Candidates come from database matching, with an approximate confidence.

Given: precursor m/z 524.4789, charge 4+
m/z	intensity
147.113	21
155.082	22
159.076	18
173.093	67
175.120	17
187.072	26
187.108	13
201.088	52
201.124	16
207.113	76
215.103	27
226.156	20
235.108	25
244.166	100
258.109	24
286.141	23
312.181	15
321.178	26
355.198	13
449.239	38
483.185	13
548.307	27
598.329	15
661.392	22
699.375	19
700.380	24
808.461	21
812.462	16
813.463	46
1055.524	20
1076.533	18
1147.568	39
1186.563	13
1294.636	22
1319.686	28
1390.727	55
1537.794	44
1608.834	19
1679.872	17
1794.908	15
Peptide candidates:
1. QQDEFTC[+57.0215]MSC[+57.0215]FLVHHR | 0.99
PTMs: carbamidomethylation on C7 and carbamidomethylation on C10; Explained intensity: 17%; Source protein: dUTPase (SRIMR7_09910, A0ABY3YWW2); Location: 66-81; Taxon: Streptomyces rimosus; Observed mass: 2093.886 Da; Residues the ladder does not order: Q1-C7, S9-C10
Annotation: y1 = 175.120, y2 = 312.181, y3 = 449.239, b4-18 = 483.185, y4 = 548.307, y5 = 661.392, y6 = 808.461, y8 = 1055.524, y9 = 1186.563

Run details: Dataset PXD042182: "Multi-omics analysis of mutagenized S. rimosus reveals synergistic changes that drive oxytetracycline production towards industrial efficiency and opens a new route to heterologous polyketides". Source organism: Streptomyces rimosus subsp. rimosus. Enzymatic digestion was performed using trypsin. The spectra were recorded on Q Exactive HF. Multiply charged fragments may be listed at their singly charged m/z, since the data were charge-deconvoluted.